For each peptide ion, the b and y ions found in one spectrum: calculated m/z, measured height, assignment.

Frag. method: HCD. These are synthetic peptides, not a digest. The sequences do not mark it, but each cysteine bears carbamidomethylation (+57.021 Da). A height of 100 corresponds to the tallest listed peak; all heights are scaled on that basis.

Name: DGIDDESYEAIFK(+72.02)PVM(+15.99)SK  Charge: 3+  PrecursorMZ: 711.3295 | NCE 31
147.113 / 18 y1
173.056 / 4 b2
234.145 / 1 y2
286.140 / 12 b3
289.154 / 7 y5²⁺
381.180 / 12 y3
401.167 / 5 b4
462.747 / 3 y7²⁺
516.194 / 2 b5
577.301 / 100 y5
645.236 / 3 b6
732.268 / 2 b7
777.417 / 18 y6
895.332 / 5 b8
924.486 / 38 y7
1024.374 / 9 b9
1037.570 / 8 y8
1095.411 / 11 b10
1108.607 / 13 y9
1208.495 / 4 b11
1237.650 / 3 y10
1400.713 / 1 y11
1487.745 / 2 y12

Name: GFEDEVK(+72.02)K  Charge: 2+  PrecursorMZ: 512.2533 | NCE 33
147.113 / 48 y1
205.097 / 56 b2
334.140 / 4 b3
347.229 / 100 y2
446.297 / 32 y3
449.167 / 4 b4
575.340 / 26 y4
690.367 / 70 y5
819.409 / 97 y6

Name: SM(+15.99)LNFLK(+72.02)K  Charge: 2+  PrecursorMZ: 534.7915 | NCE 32
147.113 / 63 y1
235.075 / 100 b2
347.229 / 86 y2
348.159 / 5 b3
460.313 / 48 y3
461.739 / 4 b7²⁺
462.202 / 13 b4
607.381 / 32 y4
609.270 / 1 b5
721.424 / 52 y5
722.354 / 9 b6
834.508 / 99 y6
922.470 / 7 b7
981.544 / 3 y7

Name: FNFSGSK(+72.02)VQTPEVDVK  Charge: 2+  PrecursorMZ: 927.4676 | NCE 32
147.113 / 28 y1
246.181 / 36 y2
262.119 / 100 b2
361.208 / 26 y3
409.187 / 19 b3
460.277 / 11 y4
496.219 / 6 b4
534.261 / 4 b9²⁺
553.241 / 2 b5
589.319 / 8 y5
607.835 / 1 y10²⁺
633.312 / 1 b11²⁺
640.273 / 8 b6
686.372 / 89 y6
723.378 / 2 y13²⁺
747.367 / 2 b13²⁺
787.420 / 34 y7
796.912 / 2 y14²⁺
840.389 / 5 b7
853.933 / 2 y15²⁺
854.415 / 1 b15²⁺
915.478 / 28 y8
939.457 / 3 b8
1014.547 / 29 y9
1067.516 / 4 b9
1168.563 / 1 b10
1214.663 / 7 y10
1301.695 / 5 y11
1358.716 / 23 y12
1394.659 / 1 b12
1445.748 / 9 y13
1592.817 / 4 y14
1706.859 / 1 y15

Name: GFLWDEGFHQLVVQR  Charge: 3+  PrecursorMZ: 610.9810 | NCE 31
175.119 / 35 y1
205.097 / 87 b2
303.178 / 30 y2
318.181 / 16 b3
371.732 / 2 y6²⁺
402.246 / 47 y3
501.314 / 24 y4
504.261 / 15 b4
513.796 / 15 y8²⁺
542.307 / 47 y9²⁺
545.243 / 9 b9²⁺
606.828 / 13 y10²⁺
614.398 / 42 y5
619.287 / 7 b5
664.341 / 76 y11²⁺
715.349 / 3 b12²⁺
742.457 / 41 y6
757.381 / 100 y12²⁺
813.923 / 29 y13²⁺
828.912 / 6 b14²⁺
879.516 / 21 y7
1026.584 / 38 y8
1083.606 / 15 y9
1212.648 / 5 y10
1327.675 / 7 y11

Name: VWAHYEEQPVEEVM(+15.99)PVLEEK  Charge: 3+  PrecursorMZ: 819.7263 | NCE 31
147.113 / 31 y1
276.155 / 22 y2
286.155 / 8 b2
309.179 / 2 y5²⁺
357.192 / 8 b3
357.705 / 2 y6²⁺
393.682 / 8 b6²⁺
405.198 / 17 y3
431.223 / 21 y7²⁺
458.203 / 17 b7²⁺
480.757 / 4 y8²⁺
494.251 / 25 b4
518.282 / 38 y4
522.233 / 23 b8²⁺
545.278 / 1 y9²⁺
570.759 / 15 b9²⁺
617.350 / 1 y5
620.293 / 3 b10²⁺
657.314 / 25 b5
684.815 / 7 b11²⁺
714.403 / 100 y6
749.336 / 10 b12²⁺
786.357 / 23 b6
861.439 / 28 y7
872.388 / 2 b14²⁺
915.400 / 34 b7
960.507 / 17 y8
1026.990 / 1 b17²⁺
1043.458 / 72 b8
1089.550 / 4 y9
1218.592 / 18 y10
1239.579 / 7 b10
1317.661 / 2 y11
1368.622 / 1 b11
1414.713 / 5 y12
1596.733 / 1 b13

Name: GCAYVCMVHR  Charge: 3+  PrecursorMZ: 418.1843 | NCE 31
175.119 / 100 y1
206.127 / 2 y3²⁺
218.059 / 18 b2
289.096 / 5 b3
312.178 / 17 y2
351.662 / 13 y5²⁺
401.197 / 27 y6²⁺
411.246 / 10 y3
452.160 / 1 b4
482.728 / 6 y7²⁺
518.247 / 6 y8²⁺
542.287 / 15 y4
702.317 / 33 y5
801.386 / 17 y6

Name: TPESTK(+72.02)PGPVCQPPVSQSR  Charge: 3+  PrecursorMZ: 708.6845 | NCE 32
175.119 / 22 y1
199.108 / 9 b2
262.151 / 12 y2
328.150 / 7 b3
337.185 / 4 y6²⁺
385.711 / 52 y7²⁺
390.210 / 2 y3
407.203 / 11 b7²⁺
435.714 / 3 b8²⁺
449.741 / 2 y8²⁺
477.242 / 4 y4
484.240 / 20 b9²⁺
516.230 / 10 b5
533.774 / 3 b10²⁺
627.817 / 13 y11²⁺
673.363 / 43 y6
677.819 / 4 b12²⁺
716.346 / 34 b6
770.416 / 100 y7
804.912 / 3 y14²⁺
813.399 / 3 b7
824.406 / 4 b15²⁺
867.922 / 1 b16²⁺
870.420 / 16 b8
898.474 / 9 y8
898.952 / 1 y16²⁺
931.951 / 1 b17²⁺
975.467 / 1 b18²⁺
1066.542 / 16 b10
1226.572 / 2 b11

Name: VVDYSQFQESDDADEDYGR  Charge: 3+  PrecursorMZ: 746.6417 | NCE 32
175.119 / 82 y1
199.144 / 47 b2
232.140 / 10 y2
314.171 / 57 b3
395.204 / 26 y3
413.172 / 4 y7²⁺
477.234 / 86 b4
510.231 / 32 y4
528.199 / 8 y9²⁺
636.237 / 16 y11²⁺
639.273 / 32 y5
692.325 / 33 b6
754.300 / 100 y6
825.337 / 20 y7
839.393 / 10 b7
940.364 / 35 y8
967.452 / 8 b8
1055.391 / 12 y9
1096.495 / 10 b9
1142.423 / 16 y10
1271.466 / 12 y11
1399.524 / 4 y12
1413.580 / 3 b12
1546.593 / 3 y13
1674.651 / 1 y14

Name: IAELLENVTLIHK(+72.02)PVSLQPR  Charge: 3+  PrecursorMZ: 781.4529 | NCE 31
175.119 / 95 y1
185.128 / 100 b2
257.161 / 3 y4²⁺
314.171 / 78 b3
427.255 / 45 b4
540.339 / 5 b5
567.325 / 42 y9²⁺
600.346 / 20 y5
623.867 / 7 y10²⁺
669.382 / 3 b6
680.409 / 3 y11²⁺
699.415 / 6 y6
730.933 / 44 y12²⁺
780.467 / 17 y13²⁺
796.468 / 69 y7
837.489 / 7 y14²⁺
902.010 / 48 y15²⁺
958.552 / 28 y16²⁺
996.584 / 29 y8
1015.094 / 13 y17²⁺
1079.615 / 2 y18²⁺
1084.620 / 8 b19²⁺
1115.134 / 21 y19²⁺
1133.643 / 51 y9
1209.709 / 2 b11
1246.727 / 13 y10
1460.858 / 12 y12
1559.927 / 4 y13

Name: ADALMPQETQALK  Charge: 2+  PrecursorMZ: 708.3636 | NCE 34
147.113 / 14 y1
187.071 / 16 b2
258.108 / 73 b3
260.197 / 13 y2
331.234 / 3 y3
371.193 / 23 b4
457.751 / 16 y8²⁺
459.293 / 4 y4
523.271 / 4 y9²⁺
560.340 / 15 y5
689.383 / 10 y6
817.441 / 6 y7
914.494 / 100 y8
1045.535 / 20 y9
1158.619 / 3 y10

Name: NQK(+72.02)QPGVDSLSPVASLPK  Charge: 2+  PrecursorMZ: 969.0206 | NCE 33
147.113 / 10 y1
243.109 / 24 b2
244.166 / 28 y2
357.250 / 4 y3
443.225 / 69 b3
444.282 / 6 y4
515.319 / 6 y5
571.283 / 9 b4
683.882 / 6 y14²⁺
711.440 / 23 y7
798.472 / 10 y8
998.588 / 13 y10
1113.615 / 15 y11
1212.683 / 6 y12
1269.705 / 10 y13
1366.758 / 100 y14
1494.816 / 4 y15